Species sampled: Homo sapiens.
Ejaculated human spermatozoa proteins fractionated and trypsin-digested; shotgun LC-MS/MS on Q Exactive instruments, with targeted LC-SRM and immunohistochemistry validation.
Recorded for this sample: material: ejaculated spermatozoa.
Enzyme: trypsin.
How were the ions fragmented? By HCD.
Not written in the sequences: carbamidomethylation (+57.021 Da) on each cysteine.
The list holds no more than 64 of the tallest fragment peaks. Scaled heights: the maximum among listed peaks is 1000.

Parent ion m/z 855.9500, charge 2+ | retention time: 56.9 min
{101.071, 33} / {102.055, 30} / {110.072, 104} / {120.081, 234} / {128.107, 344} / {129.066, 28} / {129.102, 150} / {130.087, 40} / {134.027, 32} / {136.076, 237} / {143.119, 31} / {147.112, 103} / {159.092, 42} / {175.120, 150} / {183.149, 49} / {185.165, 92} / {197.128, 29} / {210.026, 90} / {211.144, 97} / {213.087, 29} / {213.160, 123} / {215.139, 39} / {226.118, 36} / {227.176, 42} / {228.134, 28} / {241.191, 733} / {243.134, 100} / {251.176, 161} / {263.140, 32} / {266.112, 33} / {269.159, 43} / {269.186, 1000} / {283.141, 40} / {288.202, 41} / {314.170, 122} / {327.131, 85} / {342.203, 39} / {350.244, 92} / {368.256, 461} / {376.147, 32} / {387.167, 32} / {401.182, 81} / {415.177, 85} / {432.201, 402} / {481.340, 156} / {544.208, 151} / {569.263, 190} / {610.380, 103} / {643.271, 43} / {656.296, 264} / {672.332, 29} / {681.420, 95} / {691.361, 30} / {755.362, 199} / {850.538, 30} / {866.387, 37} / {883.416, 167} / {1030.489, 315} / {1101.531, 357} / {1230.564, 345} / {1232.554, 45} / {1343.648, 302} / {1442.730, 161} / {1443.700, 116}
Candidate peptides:
#1 [+42.0106]-LLVLEAFQVSHPCR [near certain, 99%]
Molecular formula: C77H123N21O21S | Calculated monoisotopic mass: 1709.8923 Da | Mass error: -4.0 ppm | Explained intensity: 79% | Bond coverage: 11 of 13 | Protein: Maleylacetoacetate isomerase (GSTZ1, O43708) | Organism: Homo sapiens | Residues the ladder does not order: L1-L2, P12-C13
Peak assignments: y1 = 175.120, y3 = 432.201, y4 = 569.263, y5 = 656.296, y6 = 755.362, y7 = 883.416, y8 = 1030.489, y9 = 1101.531, y10 = 1230.564, y11 = 1343.648, y11^2+ = 672.332, y12 = 1442.730, b2 = 269.186, b3 = 368.256, b4 = 481.340, b5 = 610.380, b6 = 681.420, y3-NH3 = 415.177, y7-NH3 = 866.387, b2-H2O = 251.176, b3-H2O = 350.244, a1 = 128.107, a2 = 241.191, int LV-CO = 185.165, int LV = 213.160, int LE-CO = 215.139, int QV = 228.134, int LE = 243.134, int LEA = 314.170, int VLE = 342.203, imm Q = 101.071, imm E = 102.055, imm H = 110.072, imm F = 120.081